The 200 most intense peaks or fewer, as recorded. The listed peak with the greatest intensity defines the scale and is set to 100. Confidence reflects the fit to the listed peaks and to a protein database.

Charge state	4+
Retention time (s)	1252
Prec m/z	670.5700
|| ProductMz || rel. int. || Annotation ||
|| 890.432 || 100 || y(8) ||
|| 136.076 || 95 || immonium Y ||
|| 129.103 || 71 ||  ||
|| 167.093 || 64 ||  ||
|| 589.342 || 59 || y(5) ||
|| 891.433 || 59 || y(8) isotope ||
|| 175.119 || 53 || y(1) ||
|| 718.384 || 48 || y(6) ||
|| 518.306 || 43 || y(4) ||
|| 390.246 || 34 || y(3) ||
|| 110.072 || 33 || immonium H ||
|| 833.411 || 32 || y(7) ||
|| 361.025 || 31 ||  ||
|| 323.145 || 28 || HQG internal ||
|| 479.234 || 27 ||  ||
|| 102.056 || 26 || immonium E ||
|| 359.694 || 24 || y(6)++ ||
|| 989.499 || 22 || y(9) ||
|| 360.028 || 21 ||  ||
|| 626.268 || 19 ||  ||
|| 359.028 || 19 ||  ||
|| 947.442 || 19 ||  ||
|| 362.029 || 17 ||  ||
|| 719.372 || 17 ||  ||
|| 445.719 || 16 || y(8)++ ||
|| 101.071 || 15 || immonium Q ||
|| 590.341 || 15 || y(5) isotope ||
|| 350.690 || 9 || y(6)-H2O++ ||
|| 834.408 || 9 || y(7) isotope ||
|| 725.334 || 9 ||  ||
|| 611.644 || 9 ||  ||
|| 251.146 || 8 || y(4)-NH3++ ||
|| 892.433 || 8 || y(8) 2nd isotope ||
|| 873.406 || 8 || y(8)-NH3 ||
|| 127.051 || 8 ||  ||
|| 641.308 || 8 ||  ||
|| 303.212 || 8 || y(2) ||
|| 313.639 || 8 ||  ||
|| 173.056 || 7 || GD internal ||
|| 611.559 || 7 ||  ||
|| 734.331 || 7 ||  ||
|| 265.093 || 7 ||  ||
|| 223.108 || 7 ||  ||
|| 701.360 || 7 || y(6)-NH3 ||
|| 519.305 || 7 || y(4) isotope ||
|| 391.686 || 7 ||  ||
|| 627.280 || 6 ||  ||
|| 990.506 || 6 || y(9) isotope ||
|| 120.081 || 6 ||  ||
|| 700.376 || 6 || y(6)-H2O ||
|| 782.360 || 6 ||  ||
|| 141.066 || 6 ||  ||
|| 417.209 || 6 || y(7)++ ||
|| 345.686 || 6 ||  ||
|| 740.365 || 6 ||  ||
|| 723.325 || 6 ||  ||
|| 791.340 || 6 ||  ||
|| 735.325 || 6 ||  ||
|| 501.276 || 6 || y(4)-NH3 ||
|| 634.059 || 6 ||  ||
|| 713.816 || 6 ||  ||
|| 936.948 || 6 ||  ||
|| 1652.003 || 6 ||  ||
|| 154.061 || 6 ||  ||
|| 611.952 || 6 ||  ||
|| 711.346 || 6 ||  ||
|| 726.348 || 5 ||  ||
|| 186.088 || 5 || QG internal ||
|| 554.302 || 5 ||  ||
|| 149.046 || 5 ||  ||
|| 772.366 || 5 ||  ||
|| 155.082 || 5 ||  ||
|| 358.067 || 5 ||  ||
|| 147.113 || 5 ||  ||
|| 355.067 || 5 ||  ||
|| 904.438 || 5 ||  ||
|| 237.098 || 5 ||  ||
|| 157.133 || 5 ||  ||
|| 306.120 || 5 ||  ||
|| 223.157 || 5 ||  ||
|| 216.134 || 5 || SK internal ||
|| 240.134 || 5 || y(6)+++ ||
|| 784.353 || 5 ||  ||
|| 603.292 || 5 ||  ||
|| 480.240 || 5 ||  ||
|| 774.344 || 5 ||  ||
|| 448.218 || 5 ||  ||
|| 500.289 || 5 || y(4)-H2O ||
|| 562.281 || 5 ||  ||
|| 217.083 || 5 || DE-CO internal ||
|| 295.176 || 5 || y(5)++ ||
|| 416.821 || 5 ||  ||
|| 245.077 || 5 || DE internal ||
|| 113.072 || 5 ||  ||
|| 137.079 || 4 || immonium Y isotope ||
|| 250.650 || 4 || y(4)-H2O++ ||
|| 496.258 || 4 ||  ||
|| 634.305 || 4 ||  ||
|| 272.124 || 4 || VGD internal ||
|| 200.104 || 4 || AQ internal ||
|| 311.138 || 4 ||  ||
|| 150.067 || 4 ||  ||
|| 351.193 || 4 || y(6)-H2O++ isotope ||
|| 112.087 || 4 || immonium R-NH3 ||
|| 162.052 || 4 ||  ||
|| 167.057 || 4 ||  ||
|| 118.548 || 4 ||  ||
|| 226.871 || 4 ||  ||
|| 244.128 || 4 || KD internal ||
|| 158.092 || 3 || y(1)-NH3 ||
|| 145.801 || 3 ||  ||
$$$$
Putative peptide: RHQGVM[+15.9949]VGMGQKDSYVGDEAQSKR
Posterior probability: 0.50
Other contenders: RHQGVMVGM[+15.9949]GQKDSYVGDEAQSKR 0.40
The fragments leave the site open.
Measured neutral mass: 2678.251 Da

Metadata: The sample was prepared from Homo sapiens. Recorded for this sample: material: peripheral blood mononuclear cells; treatment: untreated control; extract: cytoplasmic proteins; method: LC-MS/MS, Q Exactive. Fragmentation used: HCD.